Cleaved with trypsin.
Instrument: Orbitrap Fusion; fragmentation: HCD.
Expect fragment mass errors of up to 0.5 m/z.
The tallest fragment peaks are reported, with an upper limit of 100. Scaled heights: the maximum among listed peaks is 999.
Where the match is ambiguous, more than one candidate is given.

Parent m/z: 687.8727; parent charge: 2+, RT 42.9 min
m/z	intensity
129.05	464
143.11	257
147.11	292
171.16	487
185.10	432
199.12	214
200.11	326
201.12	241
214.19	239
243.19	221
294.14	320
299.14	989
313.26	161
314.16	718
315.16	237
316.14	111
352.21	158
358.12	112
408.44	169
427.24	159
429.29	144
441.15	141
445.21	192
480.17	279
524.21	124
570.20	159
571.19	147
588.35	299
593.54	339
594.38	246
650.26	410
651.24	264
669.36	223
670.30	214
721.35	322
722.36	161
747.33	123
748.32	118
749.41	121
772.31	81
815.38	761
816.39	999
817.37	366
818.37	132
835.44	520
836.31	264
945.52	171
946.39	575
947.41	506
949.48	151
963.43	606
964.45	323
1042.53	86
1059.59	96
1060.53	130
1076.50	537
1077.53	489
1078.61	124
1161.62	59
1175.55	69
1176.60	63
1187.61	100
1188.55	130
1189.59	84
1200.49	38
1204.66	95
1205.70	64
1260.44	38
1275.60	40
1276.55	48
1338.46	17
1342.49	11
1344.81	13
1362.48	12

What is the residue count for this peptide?
The peptide has 13 residues.

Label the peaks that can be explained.
y1-18 (129.05), a2 (143.11), y1 (147.11), b2 (171.16), y2 (294.14), b3 (299.14), y7-18^2 (352.21), y4 (480.17), y6 (650.26), y7 (721.35), y7 iso1 (722.36), y8 (835.44), y8 iso1 (836.31), y9-18 (945.52), y9-17 (946.39), y9 (963.43), y9 iso1 (964.45), y10-17 (1059.59), y10 (1076.50), y11-17 (1187.61), a12 (1200.49), y11 (1204.66), y11 iso1 (1205.70), y12 (1275.60)

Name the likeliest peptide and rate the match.
VAQIQNAGLGEFK
Probability correct: 99%
Competing matches: none in contention

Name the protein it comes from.
Pre-mRNA-splicing factor ISY1 homolog (isy1.L, Q6GQ78), residues 57 to 69.

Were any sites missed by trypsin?
None present.

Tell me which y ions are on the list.
y1, y2, y4, y6, y7, y8, y9, y10, y11 and y12.